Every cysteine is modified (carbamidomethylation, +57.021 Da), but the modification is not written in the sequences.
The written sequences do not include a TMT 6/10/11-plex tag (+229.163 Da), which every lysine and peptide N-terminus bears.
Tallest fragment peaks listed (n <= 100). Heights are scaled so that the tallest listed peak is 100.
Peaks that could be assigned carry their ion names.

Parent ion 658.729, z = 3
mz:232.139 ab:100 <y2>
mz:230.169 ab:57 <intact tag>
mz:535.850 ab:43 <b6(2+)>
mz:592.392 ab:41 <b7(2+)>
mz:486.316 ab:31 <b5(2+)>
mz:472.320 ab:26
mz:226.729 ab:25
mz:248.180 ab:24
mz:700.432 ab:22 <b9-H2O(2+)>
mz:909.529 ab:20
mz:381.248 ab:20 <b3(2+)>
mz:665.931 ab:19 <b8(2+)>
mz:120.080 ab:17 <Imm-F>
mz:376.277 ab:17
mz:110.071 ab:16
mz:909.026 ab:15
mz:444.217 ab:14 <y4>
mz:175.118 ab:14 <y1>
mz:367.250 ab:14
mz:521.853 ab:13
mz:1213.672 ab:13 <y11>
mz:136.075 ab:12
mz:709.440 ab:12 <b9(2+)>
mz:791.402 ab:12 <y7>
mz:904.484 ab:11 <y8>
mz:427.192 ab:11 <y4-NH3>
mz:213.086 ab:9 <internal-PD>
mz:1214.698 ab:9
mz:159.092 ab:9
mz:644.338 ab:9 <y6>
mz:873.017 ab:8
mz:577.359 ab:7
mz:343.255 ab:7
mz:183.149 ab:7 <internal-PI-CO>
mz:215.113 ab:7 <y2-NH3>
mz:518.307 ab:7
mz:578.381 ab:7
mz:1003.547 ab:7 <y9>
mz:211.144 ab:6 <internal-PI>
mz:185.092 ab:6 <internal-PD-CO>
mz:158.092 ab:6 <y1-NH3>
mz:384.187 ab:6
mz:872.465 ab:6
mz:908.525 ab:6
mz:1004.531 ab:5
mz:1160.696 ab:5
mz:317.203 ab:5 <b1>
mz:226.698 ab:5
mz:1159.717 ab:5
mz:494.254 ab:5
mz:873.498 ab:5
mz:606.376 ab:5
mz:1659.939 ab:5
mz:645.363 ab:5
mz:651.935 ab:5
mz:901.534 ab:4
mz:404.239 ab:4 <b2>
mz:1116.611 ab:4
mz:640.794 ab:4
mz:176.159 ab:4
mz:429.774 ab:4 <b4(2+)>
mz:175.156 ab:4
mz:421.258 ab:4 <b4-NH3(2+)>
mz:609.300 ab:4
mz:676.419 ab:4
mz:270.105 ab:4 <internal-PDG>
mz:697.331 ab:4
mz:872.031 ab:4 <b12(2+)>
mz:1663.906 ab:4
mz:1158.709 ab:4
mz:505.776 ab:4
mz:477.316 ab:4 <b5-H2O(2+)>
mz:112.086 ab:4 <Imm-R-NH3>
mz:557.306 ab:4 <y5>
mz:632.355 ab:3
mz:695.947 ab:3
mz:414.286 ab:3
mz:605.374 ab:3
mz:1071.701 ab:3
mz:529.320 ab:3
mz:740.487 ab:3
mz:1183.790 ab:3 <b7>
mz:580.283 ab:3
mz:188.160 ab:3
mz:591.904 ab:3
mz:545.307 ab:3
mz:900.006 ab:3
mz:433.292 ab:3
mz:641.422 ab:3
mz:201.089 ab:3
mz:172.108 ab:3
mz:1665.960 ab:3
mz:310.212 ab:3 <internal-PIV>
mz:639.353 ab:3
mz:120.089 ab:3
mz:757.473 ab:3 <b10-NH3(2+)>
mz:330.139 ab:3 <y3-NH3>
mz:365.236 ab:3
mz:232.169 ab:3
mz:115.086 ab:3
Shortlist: {"SSKPIVLFSIPDGR": "99%"}
PTMs: only the fixed ones; Molecular formula: C85[13C]8H154N20[15N]2O24; Bonds covered: 12 of 13; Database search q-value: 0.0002; Measured neutral mass: 1973.165 Da

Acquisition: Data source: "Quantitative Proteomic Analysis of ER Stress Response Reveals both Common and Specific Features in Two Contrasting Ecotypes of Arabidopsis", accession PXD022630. Sample from Arabidopsis thaliana. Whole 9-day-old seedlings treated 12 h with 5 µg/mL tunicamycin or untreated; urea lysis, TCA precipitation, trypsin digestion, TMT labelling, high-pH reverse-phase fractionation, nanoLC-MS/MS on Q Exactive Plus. Peptides were produced with trypsin as the protease. Fragmentation type: HCD.